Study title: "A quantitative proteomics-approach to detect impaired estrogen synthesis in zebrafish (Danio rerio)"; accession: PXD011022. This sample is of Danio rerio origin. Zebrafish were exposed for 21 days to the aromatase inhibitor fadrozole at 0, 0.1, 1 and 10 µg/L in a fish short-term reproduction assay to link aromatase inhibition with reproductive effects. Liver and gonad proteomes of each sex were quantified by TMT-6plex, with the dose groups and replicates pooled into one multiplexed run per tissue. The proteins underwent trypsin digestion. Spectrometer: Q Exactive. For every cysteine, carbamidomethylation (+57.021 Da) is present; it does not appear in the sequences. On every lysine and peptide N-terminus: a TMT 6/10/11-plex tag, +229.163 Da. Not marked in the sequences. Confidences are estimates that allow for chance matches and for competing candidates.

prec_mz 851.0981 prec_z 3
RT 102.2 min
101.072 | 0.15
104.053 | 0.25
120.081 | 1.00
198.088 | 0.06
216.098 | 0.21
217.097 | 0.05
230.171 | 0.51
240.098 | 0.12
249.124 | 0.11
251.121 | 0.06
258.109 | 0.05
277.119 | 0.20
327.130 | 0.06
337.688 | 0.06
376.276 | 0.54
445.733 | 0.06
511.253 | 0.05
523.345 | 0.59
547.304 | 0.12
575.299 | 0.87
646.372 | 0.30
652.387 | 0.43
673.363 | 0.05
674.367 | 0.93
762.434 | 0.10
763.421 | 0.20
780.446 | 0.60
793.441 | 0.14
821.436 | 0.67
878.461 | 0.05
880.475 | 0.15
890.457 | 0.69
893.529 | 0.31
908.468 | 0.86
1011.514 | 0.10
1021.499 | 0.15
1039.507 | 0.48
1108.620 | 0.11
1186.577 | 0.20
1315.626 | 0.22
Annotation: 120.081 [imm. F]; 674.367 [b5]; 575.299 [b4]; 908.468 [b7]; 890.457 [b7-H2O]; 821.436 [b6]; 780.446 [y4]; 523.345 [y2]; 376.276 [y1]; 230.171 [intact tag]; 1039.507 [b8]; 652.387 [y3]; 893.529 [y5]; 646.372 [a5]; 104.053 [imm. M]; 1315.626 [b10]; 216.098 [internal QS]; 763.421 [y4-NH3]; 1186.577 [b9]; 277.119 [internal FE]; 1021.499 [b8-H2O]; 101.072 [imm. Q]; 880.475 [a7]; 793.441 [a6]; 547.304 [a4]; 240.098 [internal EQ-H2O]; 1108.620 [y7]; 249.124 [internal FE-CO]; 762.434 [y4-H2O]; 1011.514 [a8]; 198.088 [internal QS-H2O]; 258.109 [internal EQ]
Ranking:
1. GSSNVFSMFEQSQIQEFK (prob. 0.99)
PTMs: only the fixed ones
Calculated mass: 2550.2830 Da
Precursor error: -4.1 ppm
Cleavages seen: 13 of 17
Source protein: Myosin light chain 2 Mlc2a (myl7, Q801M3)
Location: 17-34
Protein's organism: Danio rerio
Measured neutral mass: 2550.272 Da
Residues whose order the peaks leave open: G1-N4, S12-Q13